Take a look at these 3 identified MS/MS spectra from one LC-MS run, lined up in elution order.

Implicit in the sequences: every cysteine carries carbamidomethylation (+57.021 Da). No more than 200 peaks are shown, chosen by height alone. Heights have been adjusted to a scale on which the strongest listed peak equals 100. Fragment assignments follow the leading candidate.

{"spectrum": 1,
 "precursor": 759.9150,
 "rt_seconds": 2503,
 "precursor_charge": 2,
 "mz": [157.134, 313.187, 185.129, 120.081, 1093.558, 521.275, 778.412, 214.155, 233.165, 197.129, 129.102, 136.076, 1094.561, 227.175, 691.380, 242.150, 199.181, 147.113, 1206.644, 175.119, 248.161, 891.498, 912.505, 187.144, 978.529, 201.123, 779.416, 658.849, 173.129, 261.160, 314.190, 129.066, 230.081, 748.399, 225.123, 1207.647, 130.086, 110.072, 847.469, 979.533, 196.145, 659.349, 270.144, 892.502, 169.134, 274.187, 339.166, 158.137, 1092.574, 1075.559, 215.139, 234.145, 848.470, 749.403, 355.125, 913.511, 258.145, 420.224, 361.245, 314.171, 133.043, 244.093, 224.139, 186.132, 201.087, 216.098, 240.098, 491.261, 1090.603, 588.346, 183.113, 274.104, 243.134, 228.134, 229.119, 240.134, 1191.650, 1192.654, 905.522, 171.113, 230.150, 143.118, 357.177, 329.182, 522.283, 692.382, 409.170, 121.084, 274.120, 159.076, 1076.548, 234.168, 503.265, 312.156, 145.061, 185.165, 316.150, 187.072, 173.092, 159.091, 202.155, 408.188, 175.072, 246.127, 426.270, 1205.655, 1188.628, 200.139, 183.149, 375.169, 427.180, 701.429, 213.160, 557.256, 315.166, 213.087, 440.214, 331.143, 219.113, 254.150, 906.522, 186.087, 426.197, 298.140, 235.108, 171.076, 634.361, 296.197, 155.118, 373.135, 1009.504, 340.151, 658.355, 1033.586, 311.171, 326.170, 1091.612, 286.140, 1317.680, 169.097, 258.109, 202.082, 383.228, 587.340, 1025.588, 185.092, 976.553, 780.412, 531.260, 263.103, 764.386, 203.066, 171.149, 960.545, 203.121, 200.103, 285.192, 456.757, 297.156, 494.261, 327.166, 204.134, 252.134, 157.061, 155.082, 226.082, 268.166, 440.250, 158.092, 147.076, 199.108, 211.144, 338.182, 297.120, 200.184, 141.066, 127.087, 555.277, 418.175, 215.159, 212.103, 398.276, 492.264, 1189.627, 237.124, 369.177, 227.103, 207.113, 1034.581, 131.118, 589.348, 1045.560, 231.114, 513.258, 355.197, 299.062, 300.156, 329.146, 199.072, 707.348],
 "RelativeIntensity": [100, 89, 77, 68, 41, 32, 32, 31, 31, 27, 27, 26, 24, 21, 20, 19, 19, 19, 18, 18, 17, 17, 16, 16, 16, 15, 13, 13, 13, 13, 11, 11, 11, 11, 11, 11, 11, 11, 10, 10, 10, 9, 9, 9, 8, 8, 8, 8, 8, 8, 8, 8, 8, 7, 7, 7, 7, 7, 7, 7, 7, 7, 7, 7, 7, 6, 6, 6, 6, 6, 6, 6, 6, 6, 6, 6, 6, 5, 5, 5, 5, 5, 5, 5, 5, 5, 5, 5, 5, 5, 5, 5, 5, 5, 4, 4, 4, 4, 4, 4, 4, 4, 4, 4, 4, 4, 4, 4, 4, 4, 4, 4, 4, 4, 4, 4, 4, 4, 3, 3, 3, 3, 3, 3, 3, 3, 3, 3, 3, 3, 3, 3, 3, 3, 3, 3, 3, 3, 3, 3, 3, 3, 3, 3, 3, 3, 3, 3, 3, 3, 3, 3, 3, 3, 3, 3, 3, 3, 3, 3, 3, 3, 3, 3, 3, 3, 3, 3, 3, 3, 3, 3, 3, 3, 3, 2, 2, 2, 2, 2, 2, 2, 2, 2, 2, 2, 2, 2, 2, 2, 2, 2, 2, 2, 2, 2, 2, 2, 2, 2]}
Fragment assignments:
| m/z | ion |
|---|---|
| 157.134 | a2 |
| 185.129 | b2 |
| 129.102 | y1-H2O |
| 691.380 | y6 |
| 147.113 | y1 |
| 748.399 | y7 |
| 130.086 | y1-NH3 |
| 847.469 | y8 |
| 158.137 | a2 M+1 |
| 234.145 | y2 |
| 848.470 | y8 M+1 |
| 749.403 | y7 M+1 |
| 355.125 | int EQD-H2O |
| 258.145 | int GSI |
| 420.224 | y3 |
| 314.171 | b3 |
| 186.132 | b2 M+1 |
| 491.261 | y4 |
| 240.134 | int GSI-H2O |
| 357.177 | int QDI |
| 329.182 | int GSIA |
| 692.382 | y6 M+1 |
| 159.091 | immonium W |
| 557.256 | b5 |
| 373.135 | int EQD |
| 960.545 | y9 |
| 492.264 | y4 M+1 |
| 329.146 | int AEQ |
Best hit: LAEQDIVGSIAWSK as its M+2 isotope (confidence 0.90)
PTMs: none | Monoisotopic mass: 1515.7933 Da | Measured neutral mass: 1517.815 Da (M+2 peak) | Order not shown by the fragments: L1-A2, Q4-D5, S9-I10

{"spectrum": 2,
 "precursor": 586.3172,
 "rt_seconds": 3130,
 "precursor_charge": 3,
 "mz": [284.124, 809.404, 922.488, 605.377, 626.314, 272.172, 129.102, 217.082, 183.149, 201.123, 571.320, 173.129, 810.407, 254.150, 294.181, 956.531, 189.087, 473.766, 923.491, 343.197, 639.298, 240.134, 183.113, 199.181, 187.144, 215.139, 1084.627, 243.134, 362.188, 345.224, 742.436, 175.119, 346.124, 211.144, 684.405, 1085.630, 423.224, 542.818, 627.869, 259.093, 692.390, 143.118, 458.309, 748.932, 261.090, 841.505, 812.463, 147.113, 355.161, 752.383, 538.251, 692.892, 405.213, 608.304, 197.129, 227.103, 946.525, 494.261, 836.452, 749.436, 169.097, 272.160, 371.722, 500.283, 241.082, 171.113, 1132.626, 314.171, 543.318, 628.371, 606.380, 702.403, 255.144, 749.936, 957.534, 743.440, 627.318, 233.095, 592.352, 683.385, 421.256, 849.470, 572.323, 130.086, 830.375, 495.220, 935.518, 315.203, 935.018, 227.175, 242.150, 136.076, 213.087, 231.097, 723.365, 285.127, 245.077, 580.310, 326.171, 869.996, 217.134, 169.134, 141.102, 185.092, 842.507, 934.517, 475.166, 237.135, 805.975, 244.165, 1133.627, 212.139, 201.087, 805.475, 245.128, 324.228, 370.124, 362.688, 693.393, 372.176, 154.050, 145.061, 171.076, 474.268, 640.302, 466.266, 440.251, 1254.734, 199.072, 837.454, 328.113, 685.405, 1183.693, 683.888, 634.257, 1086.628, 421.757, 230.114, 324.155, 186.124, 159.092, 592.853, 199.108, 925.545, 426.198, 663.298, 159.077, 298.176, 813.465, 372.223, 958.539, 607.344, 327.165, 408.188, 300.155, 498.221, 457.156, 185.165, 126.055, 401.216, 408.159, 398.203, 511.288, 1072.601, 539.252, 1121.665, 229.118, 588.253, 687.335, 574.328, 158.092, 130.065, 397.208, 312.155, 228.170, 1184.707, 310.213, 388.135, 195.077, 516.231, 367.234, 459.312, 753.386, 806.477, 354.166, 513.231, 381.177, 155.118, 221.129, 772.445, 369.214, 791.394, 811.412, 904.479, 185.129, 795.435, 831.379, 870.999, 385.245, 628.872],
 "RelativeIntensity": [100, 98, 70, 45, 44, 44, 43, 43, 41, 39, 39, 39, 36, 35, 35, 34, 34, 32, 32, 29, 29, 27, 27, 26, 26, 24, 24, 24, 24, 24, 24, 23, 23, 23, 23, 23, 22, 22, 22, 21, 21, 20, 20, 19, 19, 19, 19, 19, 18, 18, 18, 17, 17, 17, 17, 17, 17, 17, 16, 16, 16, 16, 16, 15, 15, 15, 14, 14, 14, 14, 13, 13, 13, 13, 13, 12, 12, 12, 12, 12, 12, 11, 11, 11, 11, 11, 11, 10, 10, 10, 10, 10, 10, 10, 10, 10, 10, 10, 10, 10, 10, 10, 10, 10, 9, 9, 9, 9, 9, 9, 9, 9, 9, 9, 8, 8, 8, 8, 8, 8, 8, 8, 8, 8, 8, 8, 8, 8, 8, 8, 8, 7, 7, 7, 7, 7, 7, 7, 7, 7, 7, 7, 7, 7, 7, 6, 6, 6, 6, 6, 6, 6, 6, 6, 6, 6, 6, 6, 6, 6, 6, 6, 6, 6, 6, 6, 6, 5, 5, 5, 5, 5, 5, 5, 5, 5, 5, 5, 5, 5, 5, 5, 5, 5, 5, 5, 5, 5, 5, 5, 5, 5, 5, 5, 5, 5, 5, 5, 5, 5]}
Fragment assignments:
| m/z | ion |
|---|---|
| 272.172 | y2 |
| 571.320 | y5 |
| 175.119 | y1 |
| 684.405 | y6 |
| 261.090 | b2 |
| 812.463 | y7 |
| 500.283 | y4 |
| 255.144 | y2-NH3 |
| 233.095 | a2 |
| 572.323 | y5 M+1 |
| 830.375 | b7 |
| 685.405 | y6 M+1 |
| 634.257 | b5 |
| 925.545 | y8 |
| 813.465 | y7 M+1 |
| 401.216 | y3 |
| 408.159 | b3 |
| 1121.665 | y10 |
| 158.092 | y1-NH3 |
| 795.435 | y7-NH3 |
| 831.379 | b7 M+1 |
Best hit: MEFPEPVIQIAVEPR as its M+2 isotope (confidence 0.90)
PTMs: none | Monoisotopic mass: 1753.9073 Da | Measured neutral mass: 1755.930 Da (M+2 peak) | Order not shown by the fragments: M1-E2, P4-E5, P6-V7

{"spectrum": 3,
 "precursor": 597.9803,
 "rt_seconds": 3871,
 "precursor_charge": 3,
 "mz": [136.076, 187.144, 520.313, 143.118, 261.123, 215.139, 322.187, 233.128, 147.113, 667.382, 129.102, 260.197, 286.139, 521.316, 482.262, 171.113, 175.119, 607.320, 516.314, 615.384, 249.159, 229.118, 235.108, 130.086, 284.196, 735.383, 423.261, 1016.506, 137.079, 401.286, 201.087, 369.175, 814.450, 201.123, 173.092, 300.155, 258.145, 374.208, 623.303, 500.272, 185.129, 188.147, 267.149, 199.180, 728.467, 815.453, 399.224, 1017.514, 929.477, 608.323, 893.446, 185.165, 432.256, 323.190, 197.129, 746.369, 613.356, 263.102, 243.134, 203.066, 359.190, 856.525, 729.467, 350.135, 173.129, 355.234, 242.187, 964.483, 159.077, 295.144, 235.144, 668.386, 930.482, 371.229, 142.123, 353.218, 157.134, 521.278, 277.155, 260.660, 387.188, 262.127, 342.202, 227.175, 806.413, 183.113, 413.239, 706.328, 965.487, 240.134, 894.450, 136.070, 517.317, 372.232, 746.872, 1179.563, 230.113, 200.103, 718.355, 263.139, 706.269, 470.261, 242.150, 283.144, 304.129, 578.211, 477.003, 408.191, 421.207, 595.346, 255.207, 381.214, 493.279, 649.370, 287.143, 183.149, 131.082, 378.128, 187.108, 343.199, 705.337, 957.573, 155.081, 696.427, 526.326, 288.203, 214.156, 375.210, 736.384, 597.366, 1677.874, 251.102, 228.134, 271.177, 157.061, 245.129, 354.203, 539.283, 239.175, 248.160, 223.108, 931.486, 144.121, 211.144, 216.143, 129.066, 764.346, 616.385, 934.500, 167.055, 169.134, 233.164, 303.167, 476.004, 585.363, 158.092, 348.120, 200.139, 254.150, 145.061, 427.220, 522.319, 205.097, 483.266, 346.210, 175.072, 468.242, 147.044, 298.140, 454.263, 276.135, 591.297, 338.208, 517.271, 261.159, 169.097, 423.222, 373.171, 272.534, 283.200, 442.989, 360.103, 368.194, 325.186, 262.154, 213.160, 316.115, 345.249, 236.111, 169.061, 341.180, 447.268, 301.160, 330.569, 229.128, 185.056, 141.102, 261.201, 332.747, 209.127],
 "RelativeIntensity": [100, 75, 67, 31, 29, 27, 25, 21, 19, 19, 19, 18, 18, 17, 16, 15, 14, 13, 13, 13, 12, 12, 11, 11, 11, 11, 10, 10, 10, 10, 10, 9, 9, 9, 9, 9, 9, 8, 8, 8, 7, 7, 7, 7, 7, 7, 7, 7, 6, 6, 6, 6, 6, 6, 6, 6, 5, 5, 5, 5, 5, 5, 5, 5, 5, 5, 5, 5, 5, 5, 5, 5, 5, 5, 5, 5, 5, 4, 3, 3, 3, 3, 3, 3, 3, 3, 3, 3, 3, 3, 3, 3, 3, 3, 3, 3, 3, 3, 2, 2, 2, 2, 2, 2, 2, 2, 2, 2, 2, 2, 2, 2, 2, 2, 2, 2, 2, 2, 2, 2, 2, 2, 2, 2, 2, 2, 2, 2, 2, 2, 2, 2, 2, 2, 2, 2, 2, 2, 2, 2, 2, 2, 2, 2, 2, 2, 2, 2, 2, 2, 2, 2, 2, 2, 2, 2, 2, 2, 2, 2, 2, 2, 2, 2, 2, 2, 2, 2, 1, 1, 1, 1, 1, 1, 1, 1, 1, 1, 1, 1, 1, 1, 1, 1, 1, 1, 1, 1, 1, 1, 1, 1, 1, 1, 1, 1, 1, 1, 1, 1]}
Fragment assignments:
| m/z | ion |
|---|---|
| 136.076 | immonium Y |
| 187.144 | a2 |
| 520.313 | y4 |
| 143.118 | int GL-CO |
| 261.123 | int PY |
| 215.139 | b2 |
| 233.128 | int PY-CO |
| 147.113 | y1 |
| 667.382 | y5 |
| 129.102 | y1-H2O |
| 260.197 | y2 |
| 286.139 | int IN[Deamidated]G |
| 521.316 | y4 M+1 |
| 482.262 | b5-H2O |
| 171.113 | int GL |
| 249.159 | int LY-CO |
| 229.118 | int IN[Deamidated] |
| 235.108 | int DF-CO |
| 130.086 | y1-NH3 |
| 423.261 | y3 |
| 1016.506 | y8 |
| 137.079 | immonium Y M+1 |
| 814.450 | y6 |
| 201.123 | int IN[Deamidated]-CO |
| 374.208 | int PYL |
| 500.272 | b5 |
| 188.147 | a2 M+1 |
| 267.149 | int FF-CO |
| 199.180 | int II-CO |
| 815.453 | y6 M+1 |
| 399.224 | int IIN[Deamidated]G |
| 1017.514 | y8 M+1 |
| 929.477 | y7 |
| 197.129 | b2-H2O |
| 613.356 | b6 |
| 263.102 | int DF |
| 203.066 | int SD |
| 350.135 | int SDF |
| 242.187 | y2-H2O |
| 295.144 | int FF |
| 668.386 | y5 M+1 |
| 930.482 | y7 M+1 |
| 521.278 | int FPYL |
| 277.155 | int LY |
| 260.660 | y4 2+ |
| 262.127 | int PY M+1 |
| 342.202 | int IIN[Deamidated] |
| 227.175 | int II |
| 1179.563 | y9 |
| 408.191 | int FPY |
| 421.207 | int GLYS |
| 595.346 | b6-H2O |
| 287.143 | int IN[Deamidated]G M+1 |
| 375.210 | int PYL M+1 |
| 251.102 | int YS |
| 245.129 | int FP |
| 223.108 | int YS-CO |
| 931.486 | y7 M+2 |
| 144.121 | int GL-CO M+1 |
| 216.143 | b2 M+1 |
| 585.363 | a6 |
| 522.319 | y4 M+2 |
| 483.266 | b5-H2O M+1 |
| 175.072 | int SD-CO |
| 261.159 | y4 2+ M+1 |
| 236.111 | int DF-CO M+1 |
| 185.056 | int SD-H2O |
Best hit: TIIN[Deamidated]GLYSDFFPYLK (confidence 0.90)
PTMs: deamidation on N4 | Monoisotopic mass: 1790.9131 Da | Measured neutral mass: 1790.919 Da | Order not shown by the fragments: T1-I2, I3-G5

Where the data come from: Sample species: Aliivibrio salmonicida LFI1238. The study tests whether the fish pathogen Aliivibrio salmonicida LFI1238 can degrade and use chitin despite gene decay in its chitinolytic pathway. Proteomics was done on cultures grown on beta-chitin as the sole carbon source, split into supernatant, cell pellet and substrate-bound fractions, to detect the chitinase and lytic polysaccharide monooxygenases. Sample details: strain: LFI1238; medium: minimal medium with 1% beta-chitin as sole carbon source; time: mid-exponential phase. The protease used was trypsin. Instrument and fragmentation method: Q Exactive, HCD.